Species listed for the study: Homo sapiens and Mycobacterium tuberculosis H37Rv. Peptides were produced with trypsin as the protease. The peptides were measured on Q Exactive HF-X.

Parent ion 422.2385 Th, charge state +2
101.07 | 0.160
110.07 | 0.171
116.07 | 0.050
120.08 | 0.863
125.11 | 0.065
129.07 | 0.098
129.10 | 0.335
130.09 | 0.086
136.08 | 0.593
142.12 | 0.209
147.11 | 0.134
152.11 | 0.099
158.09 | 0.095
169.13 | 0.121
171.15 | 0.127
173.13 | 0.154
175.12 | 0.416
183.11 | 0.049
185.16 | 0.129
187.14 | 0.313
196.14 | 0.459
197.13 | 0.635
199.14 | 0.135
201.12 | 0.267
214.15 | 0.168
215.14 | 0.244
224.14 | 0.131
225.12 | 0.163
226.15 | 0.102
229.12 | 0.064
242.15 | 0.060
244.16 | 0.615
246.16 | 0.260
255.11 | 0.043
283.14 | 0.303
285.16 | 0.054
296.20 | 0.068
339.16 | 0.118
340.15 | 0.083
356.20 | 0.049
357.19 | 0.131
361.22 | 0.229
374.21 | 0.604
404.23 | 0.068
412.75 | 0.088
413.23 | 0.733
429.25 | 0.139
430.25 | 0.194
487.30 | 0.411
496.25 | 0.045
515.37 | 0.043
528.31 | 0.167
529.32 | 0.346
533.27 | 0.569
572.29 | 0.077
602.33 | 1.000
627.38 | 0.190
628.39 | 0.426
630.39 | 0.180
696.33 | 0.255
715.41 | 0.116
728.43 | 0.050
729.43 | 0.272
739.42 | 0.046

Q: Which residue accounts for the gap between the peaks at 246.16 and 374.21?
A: Spacing 128.05 -> glutamine (Q), residue mass 128.06.

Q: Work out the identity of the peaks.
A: a1 101.07, y1-NH3 158.09, y1 175.12, a2 214.15, b2-H2O 224.14, b2-NH3 225.12, b2 242.15, y2 246.16, b3-H2O 339.16, b3-NH3 340.15, y3-H2O 356.20, y3-NH3 357.19, y3 374.21, p-H2O++ 413.23, y4 487.30, y5 602.33, y6 715.41

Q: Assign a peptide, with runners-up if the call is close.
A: QLDIQAR
Confidence in the match: near certain, 99%
Could also be: none found

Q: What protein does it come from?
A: Complement C4-A (C4A, P0C0L4, Homo sapiens), residues 263 to 269 (shared; other genes: 1).